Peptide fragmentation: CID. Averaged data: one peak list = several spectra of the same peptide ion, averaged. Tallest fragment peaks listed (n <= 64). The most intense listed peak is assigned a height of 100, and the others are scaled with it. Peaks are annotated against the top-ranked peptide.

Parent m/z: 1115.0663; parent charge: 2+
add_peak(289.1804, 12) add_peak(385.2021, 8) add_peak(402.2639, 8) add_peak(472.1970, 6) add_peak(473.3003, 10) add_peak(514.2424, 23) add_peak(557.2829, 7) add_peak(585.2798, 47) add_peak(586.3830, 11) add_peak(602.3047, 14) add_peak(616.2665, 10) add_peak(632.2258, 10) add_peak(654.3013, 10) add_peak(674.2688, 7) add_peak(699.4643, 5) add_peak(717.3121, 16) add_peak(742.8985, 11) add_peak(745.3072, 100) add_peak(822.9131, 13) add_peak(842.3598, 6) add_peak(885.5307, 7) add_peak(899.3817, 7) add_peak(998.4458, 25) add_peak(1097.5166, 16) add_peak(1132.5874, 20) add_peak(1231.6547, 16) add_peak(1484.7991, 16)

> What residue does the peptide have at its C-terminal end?
Lysine, i.e. K.

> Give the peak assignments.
{"745.31": "b7", "585.28": "b6", "998.45": "b10", "514.24": "b5", "1132.59": "y11", "1231.65": "y12", "717.31": "a7", "1097.52": "b11", "1484.80": "y15", "822.91": "y16++", "289.18": "y3", "586.38": "y6", "742.90": "y15++", "473.30": "y5", "402.26": "y4", "385.20": "b4", "557.28": "a6", "899.38": "b9", "885.53": "y9", "842.36": "b8", "699.46": "y7"}

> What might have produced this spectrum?
  AALEEAC[Carbamidomethyl]PGVVSC[Carbamidomethyl]ADILAIAAK [very strong]

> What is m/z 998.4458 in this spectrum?
The ion b10 accounts for m/z 998.4458: the first 10 residues (AALEEACPGV), charge 1+.

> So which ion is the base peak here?
You are looking at b7 at m/z 745.3072, which corresponds to the first 7 residues (AALEEAC), charge 1+.